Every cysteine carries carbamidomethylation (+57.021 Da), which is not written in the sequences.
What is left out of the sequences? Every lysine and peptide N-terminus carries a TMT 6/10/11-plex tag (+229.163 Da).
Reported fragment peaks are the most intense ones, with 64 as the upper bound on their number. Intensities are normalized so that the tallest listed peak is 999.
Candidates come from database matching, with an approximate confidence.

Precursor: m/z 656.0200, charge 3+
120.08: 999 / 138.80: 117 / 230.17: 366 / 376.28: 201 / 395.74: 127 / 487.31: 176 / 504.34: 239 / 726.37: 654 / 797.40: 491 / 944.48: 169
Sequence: FFSDAFFNSAVQK
Assignment confidence: 90%
Lower-ranked matches: none close
Modified residues: only the fixed ones; Elemental formula: C88[13C]8H138N18[15N]2O24; Calculated monoisotopic mass: 1965.0402 Da; Mass error: -1.0 ppm; Bond coverage: 5 of 12; From protein: Dolichyl-diphosphooligosaccharide--protein glycosyltransferase 48 kDa subunit (ddost, Q6NYS8); Protein positions: 248-260; Species: Danio rerio; Precursor neutral mass: 1965.038 Da; Termini: one end was not made by the enzyme
Peak assignments: y1 +K = 376.28; y2 +Q = 504.34; b4 = 726.37; b5 +A = 797.40; b6 +F = 944.48; y2-NH3 = 487.31; imm F = 120.08; tag ion = 230.17

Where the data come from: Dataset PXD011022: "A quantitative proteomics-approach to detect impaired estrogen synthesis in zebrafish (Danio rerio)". The analysed material came from Danio rerio. Experimental condition: material: liver; time: 21 days exposure. The digesting enzyme was trypsin. The mass spectrometer used for acquisition was Q Exactive.